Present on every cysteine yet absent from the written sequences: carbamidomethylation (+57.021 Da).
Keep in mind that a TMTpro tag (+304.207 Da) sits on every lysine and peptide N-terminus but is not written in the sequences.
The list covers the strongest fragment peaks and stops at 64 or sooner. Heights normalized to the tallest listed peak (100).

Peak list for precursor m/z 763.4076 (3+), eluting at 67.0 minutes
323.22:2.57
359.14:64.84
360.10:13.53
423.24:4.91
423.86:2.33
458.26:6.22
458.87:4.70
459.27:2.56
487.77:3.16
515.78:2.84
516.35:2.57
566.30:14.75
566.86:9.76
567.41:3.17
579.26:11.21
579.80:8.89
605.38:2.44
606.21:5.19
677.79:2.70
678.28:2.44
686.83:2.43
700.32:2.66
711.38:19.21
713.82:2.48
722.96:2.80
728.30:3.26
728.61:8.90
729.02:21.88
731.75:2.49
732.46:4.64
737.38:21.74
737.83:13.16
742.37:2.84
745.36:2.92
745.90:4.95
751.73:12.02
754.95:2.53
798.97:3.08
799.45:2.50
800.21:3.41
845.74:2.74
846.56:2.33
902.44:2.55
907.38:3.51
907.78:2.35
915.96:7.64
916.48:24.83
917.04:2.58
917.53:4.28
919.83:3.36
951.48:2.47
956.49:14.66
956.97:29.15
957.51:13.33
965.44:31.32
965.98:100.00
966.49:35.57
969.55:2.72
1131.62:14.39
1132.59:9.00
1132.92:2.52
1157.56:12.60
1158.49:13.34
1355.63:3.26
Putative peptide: TVGLGIAGGTPGTEDEAVPSR
P(correct): 90%
Mods: only the fixed ones | Molecular formula: C91[13C]7H163N25[15N]2O35 | Precursor mass error: +1.3 ppm | Intensity explained: 47% | Bonds covered: 6 of 20 | Source protein: Transcription regulator [contains diacylglycerol kinase catalytic domain] (KY5_5369c, A0A291QFT3) | Observed mass: 2287.201 Da | Stretches of unproven order: T1-G5, I6-A7, G8-T10, P11-T13, E14-A17, P19-R21
What each peak is:
323.22:2.57 unknown
359.14:64.84 y3
360.10:13.53 y3 iso1
423.24:4.91 unknown
423.86:2.33 unknown
458.26:6.22 y4
458.87:4.70 unknown
459.27:2.56 unknown
487.77:3.16 unknown
515.78:2.84 unknown
516.35:2.57 unknown
566.30:14.75 b10²⁺
566.86:9.76 unknown
567.41:3.17 unknown
579.26:11.21 y11²⁺
579.80:8.89 unknown
605.38:2.44 unknown
606.21:5.19 unknown
677.79:2.70 y14-H2O²⁺
678.28:2.44 unknown
686.83:2.43 y14²⁺
700.32:2.66 unknown
711.38:19.21 unknown
713.82:2.48 unknown
722.96:2.80 unknown
728.30:3.26 unknown
728.61:8.90 unknown
729.02:21.88 unknown
731.75:2.49 unknown
732.46:4.64 b5
737.38:21.74 unknown
737.83:13.16 unknown
742.37:2.84 unknown
745.36:2.92 unknown
745.90:4.95 unknown
751.73:12.02 unknown
754.95:2.53 unknown
798.97:3.08 unknown
799.45:2.50 unknown
800.21:3.41 unknown
845.74:2.74 unknown
846.56:2.33 unknown
902.44:2.55 y8
907.38:3.51 unknown
907.78:2.35 unknown
915.96:7.64 b17²⁺
916.48:24.83 b7
917.04:2.58 unknown
917.53:4.28 unknown
919.83:3.36 unknown
951.48:2.47 unknown
956.49:14.66 b18-H2O²⁺ or b8-NH3
956.97:29.15 unknown
957.51:13.33 unknown
965.44:31.32 unknown
965.98:100.00 b18²⁺
966.49:35.57 unknown
969.55:2.72 unknown
1131.62:14.39 b10
1132.59:9.00 b10 iso1
1132.92:2.52 unknown
1157.56:12.60 y11
1158.49:13.34 unknown
1355.63:3.26 unknown

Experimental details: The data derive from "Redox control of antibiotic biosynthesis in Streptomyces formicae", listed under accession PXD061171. The sample originates from Streptomyces formicae. Cleavage enzyme: trypsin. Fragmentation by CID; spectra measured on Orbitrap Eclipse. MS2 resolution: low (0.5 m/z tolerance).